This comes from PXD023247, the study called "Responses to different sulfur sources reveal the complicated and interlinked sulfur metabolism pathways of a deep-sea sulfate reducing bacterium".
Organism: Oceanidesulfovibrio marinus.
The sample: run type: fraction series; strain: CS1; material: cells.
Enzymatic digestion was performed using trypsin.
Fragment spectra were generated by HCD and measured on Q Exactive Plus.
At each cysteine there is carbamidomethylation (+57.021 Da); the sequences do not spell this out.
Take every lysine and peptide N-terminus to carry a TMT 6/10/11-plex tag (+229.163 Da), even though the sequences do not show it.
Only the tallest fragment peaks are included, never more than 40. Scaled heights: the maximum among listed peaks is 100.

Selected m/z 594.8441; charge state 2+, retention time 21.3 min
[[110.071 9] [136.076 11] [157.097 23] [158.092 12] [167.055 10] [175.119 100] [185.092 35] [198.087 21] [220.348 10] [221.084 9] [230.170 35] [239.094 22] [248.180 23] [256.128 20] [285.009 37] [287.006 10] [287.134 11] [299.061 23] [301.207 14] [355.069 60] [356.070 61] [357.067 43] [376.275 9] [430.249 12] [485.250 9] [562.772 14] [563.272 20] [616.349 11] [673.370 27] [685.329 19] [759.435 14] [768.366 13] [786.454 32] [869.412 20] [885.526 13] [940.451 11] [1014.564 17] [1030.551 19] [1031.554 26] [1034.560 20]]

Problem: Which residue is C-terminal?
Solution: Arginine (R)

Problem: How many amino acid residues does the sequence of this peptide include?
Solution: Residues: 9.

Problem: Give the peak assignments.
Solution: 158.092 (y1-17); 175.119 (y1); 230.170 (tag ion); 287.134 (y2-17); 301.207 (b1); 430.249 (b2); 616.349 (b4); 673.370 (b5); 759.435 (y7); 786.454 (b6); 885.526 (b7); 1014.564 (b8)

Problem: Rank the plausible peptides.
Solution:
#1 AESVGIVER	firm

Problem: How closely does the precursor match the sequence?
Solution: theoretical_mz=594.8429; error=+2.0 ppm.

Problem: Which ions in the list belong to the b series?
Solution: b1, b2, b4, b5, b6, b7 and b8.

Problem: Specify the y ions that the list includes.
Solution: y1 and y7.

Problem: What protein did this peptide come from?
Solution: Homoserine O-acetyltransferase (metXA, A0ABX6NGB7), residues 12 to 20.